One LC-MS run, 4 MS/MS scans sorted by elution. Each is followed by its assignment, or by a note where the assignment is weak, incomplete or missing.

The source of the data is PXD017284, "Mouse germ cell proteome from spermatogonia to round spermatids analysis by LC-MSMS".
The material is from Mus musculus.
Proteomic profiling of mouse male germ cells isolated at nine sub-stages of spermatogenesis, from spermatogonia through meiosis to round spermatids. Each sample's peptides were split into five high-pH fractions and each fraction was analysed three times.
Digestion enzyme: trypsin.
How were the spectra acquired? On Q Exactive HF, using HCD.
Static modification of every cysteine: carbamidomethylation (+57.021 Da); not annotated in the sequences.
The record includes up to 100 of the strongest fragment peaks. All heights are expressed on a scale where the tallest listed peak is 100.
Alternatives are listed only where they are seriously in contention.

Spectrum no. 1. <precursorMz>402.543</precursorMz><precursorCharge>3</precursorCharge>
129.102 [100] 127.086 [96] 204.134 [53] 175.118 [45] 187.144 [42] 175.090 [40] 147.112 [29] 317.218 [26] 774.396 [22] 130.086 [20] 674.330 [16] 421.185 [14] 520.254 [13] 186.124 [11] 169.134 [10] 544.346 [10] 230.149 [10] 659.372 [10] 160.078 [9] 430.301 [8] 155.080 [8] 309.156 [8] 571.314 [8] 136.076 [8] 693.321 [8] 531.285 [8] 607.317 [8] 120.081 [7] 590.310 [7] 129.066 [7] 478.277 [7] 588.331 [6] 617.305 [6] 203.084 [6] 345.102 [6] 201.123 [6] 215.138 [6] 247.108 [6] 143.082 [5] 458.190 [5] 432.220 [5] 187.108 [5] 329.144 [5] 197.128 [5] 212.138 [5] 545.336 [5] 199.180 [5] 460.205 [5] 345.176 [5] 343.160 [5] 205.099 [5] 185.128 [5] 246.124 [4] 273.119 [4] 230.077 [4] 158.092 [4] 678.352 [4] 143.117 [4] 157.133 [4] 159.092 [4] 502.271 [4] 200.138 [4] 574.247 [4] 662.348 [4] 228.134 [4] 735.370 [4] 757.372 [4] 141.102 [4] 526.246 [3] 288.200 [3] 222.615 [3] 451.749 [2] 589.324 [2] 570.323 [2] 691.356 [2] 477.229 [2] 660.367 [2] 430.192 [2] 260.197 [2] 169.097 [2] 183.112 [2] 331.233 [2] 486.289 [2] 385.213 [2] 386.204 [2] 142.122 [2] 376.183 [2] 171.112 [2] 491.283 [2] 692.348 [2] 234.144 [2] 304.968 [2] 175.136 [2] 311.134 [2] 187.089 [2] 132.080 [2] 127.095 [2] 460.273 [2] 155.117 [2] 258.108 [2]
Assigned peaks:
  147.112 y1 +K
  204.134 y2 +G
  317.218 y3 +L
  430.301 y4 +L
  659.372 y6 +NN[Deamidated]
  774.396 y7 +D
  451.749 y8²⁺ +K
  502.271 y9²⁺ +T
  203.084 b2 +AM
  129.102 y1-H2O
  130.086 y1-NH3
  186.124 y2-H2O
  187.108 y2-NH3
  757.372 y7-NH3
  175.090 a2
  343.160 int(NN[Deamidated]L)
  345.102 int(DNN[Deamidated])
  345.176 int(TKD)
  458.190 int(DNN[Deamidated]L)
Candidate: AMTKDNN[Deamidated]LLGK [50%]; else AMTKDN[Deamidated]NLLGK [50%]
Localization is not certain.

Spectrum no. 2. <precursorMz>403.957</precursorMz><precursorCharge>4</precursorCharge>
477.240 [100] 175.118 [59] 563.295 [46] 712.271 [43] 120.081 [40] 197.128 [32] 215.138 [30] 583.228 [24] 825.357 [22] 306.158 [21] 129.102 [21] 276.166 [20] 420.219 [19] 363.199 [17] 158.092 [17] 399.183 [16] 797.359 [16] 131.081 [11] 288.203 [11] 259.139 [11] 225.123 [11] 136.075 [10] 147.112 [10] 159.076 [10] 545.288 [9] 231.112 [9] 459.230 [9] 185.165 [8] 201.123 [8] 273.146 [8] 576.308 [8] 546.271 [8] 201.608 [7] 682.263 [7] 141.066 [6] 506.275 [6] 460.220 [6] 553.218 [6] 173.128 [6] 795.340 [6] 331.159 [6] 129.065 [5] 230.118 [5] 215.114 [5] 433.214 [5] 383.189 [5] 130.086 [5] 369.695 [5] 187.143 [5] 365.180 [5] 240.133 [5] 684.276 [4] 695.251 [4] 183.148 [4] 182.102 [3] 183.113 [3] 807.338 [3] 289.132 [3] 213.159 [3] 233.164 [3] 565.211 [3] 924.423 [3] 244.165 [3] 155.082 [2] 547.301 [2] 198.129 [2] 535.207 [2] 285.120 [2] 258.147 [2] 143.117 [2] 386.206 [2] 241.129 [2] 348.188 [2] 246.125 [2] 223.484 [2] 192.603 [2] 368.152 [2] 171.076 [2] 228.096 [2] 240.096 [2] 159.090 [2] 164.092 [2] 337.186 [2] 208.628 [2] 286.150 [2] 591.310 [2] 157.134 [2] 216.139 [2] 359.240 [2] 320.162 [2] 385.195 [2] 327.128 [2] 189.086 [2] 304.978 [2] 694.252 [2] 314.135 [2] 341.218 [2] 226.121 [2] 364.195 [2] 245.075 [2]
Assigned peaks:
  175.118 y1 +R
  276.166 y2 +T
  363.199 y3 +S
  182.102 y3²⁺
  420.219 y4 +G
  477.240 y5 +G
  576.308 y6 +V
  331.159 b3 +KSD
  583.228 b5 +ID[Cation:Al]
  712.271 b6 +E
  825.357 b7 +I
  924.423 b8 +V
  158.092 y1-NH3
  259.139 y2-NH3
  201.608 y4-H2O²⁺
  459.230 y5-H2O
  230.118 y5-H2O²⁺
  314.135 b3-NH3
  695.251 b6-NH3
  807.338 b7-H2O
  684.276 a6
  797.359 a7
  171.076 int(ST-H2O)
  185.165 int(IV-CO)
  189.086 int(ST)
  213.159 int(IV)
Candidate: KSDIDEIVLVGGSTR and an aluminium ion in place of three protons (+23.958 Da), position not fixed by the fragments [90%]

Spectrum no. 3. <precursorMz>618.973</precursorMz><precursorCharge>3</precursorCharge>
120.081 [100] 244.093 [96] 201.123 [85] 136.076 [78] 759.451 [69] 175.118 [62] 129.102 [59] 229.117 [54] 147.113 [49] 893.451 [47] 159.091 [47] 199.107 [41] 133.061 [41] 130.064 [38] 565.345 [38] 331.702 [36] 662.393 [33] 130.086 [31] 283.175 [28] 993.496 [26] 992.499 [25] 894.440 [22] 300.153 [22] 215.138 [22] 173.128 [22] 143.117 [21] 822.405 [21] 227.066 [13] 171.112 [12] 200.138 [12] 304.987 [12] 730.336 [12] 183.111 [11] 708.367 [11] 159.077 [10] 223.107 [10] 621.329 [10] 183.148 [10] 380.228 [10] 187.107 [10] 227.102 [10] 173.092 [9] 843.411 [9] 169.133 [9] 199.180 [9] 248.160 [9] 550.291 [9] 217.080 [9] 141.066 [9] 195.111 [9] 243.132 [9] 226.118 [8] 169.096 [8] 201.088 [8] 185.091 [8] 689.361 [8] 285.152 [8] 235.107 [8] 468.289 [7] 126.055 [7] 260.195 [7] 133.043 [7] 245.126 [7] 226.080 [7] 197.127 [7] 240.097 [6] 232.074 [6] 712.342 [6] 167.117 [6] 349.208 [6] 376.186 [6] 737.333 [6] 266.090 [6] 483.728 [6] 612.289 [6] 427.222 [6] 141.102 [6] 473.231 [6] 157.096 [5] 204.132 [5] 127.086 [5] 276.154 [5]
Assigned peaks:
  175.118 y1 +R
  468.289 y4 +PPV
  565.345 y5 +P
  283.175 y5²⁺
  662.393 y6 +P
  331.702 y6²⁺
  759.451 y7 +P
  380.228 y7²⁺
  229.117 b2 +DL
  201.123 a2
  136.076 imm(Y)
  159.091 imm(W)
Candidate: DLYTDSDWVPPPPPVR at M+1 [90%]
Explained intensity: 33% | Order not shown by the fragments: D1-L2, Y3-V9, P13-V15

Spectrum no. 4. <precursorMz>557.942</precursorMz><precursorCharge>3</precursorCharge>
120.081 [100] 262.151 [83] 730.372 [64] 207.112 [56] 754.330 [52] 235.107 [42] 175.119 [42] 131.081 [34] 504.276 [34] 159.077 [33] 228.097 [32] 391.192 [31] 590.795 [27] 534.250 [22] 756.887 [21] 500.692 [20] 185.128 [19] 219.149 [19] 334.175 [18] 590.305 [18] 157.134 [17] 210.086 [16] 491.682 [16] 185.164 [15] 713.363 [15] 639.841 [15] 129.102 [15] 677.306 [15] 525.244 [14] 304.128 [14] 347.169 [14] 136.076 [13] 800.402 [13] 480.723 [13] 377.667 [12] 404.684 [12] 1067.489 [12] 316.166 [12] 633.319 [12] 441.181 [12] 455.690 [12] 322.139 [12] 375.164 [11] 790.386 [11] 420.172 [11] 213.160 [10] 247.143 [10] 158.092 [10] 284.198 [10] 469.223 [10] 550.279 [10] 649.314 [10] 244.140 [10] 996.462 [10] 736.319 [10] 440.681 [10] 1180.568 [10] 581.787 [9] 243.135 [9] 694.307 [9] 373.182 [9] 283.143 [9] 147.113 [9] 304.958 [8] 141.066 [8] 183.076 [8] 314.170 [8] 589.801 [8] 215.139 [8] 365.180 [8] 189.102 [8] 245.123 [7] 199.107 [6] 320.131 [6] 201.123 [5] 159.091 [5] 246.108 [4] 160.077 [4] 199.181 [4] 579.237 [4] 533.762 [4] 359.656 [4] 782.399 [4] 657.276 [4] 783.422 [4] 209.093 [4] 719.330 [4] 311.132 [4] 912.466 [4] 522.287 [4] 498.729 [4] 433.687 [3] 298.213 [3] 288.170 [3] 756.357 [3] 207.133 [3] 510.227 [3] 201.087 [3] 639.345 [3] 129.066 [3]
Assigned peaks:
  175.119 y1 +R
  262.151 y2 +S
  391.192 y3 +E
  504.276 y4 +L
  657.276 y5 +E[Cation:Al]
  754.330 y6 +P
  377.667 y6²⁺
  996.462 y8 +LE
  498.729 y8²⁺
  1067.489 y9 +A
  534.250 y9²⁺
  1180.568 y10 +L
  590.795 y10²⁺
  159.077 b2 +AS
  246.108 b3 +S
  158.092 y1-NH3
  244.140 y2-H2O
  245.123 y2-NH3
  373.182 y3-H2O
  736.319 y6-H2O
  525.244 y9-H2O²⁺
  581.787 y10-H2O²⁺
  141.066 b2-H2O
  228.097 b3-H2O
  375.164 b4-H2O
  131.081 a2
  157.134 int(LA-CO)
  185.128 int(LA)
  185.164 int(VL-CO)
  207.112 int(SF-CO)
  213.160 int(VL)
  215.139 int(LE-CO)
  219.149 int(FV-CO)
  235.107 int(SF)
  243.135 int(LE)
  247.143 int(FV)
  284.198 int(VLA)
  298.213 int(LAL)
  304.128 int(SSF-H2O)
  314.170 int(ALE)
  316.166 int(SFV-H2O)
  322.139 int(SSF)
  334.175 int(SFV)
  120.081 imm(F)
Candidate: ASSFVLALEPELESR with an aluminium ion in place of three protons (+23.958 Da) (unlocalised) [90%]